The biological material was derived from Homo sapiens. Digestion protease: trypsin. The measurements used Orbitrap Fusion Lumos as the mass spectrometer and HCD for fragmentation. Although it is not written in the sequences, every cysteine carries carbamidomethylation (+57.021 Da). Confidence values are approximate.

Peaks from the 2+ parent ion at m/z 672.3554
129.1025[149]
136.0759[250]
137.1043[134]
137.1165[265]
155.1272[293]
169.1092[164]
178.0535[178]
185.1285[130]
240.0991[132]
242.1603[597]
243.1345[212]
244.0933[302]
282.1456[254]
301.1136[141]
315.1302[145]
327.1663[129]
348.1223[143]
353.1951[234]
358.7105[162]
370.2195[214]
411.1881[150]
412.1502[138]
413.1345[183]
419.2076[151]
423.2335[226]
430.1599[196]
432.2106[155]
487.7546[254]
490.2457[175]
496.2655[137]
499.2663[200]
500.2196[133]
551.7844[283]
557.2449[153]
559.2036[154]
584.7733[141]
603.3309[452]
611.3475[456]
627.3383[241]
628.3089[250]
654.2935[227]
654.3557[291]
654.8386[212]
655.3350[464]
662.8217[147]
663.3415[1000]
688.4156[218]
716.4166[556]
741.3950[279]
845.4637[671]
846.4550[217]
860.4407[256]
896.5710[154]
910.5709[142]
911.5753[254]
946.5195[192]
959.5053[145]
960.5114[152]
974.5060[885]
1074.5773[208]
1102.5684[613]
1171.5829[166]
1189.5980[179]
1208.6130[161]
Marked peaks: 155.1272 is y1, 242.1603 is y2, 370.2195 is y3, 499.2663 is y4, 628.3089 is y5, 741.3950 is y6, 282.1456 is b2, 419.2076 is b3, 490.2457 is b4, 603.3309 is b5, 716.4166 is b6, 358.7105 is b6++, 845.4637 is b7, 423.2335 is b7++, 974.5060 is b8, 487.7546 is b8++, 1102.5684 is b9, 551.7844 is b9++, 1189.5980 is b10, 137.1165 is y1-H2O, 353.1951 is y3-NH3, 1171.5829 is b10-H2O, 688.4156 is a6, 185.1285 is int. AL, 243.1345 is int. LE
Peptide call: R(+10)DHALLEEQSK(+8) (0.99)
Calculated mass: 1342.6960 Da
Matched intensity: 49%
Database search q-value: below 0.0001
Source protein: Alpha-actinin-4 (ACTN4, O43707)
Location: 633-643
Protein's organism: Homo sapiens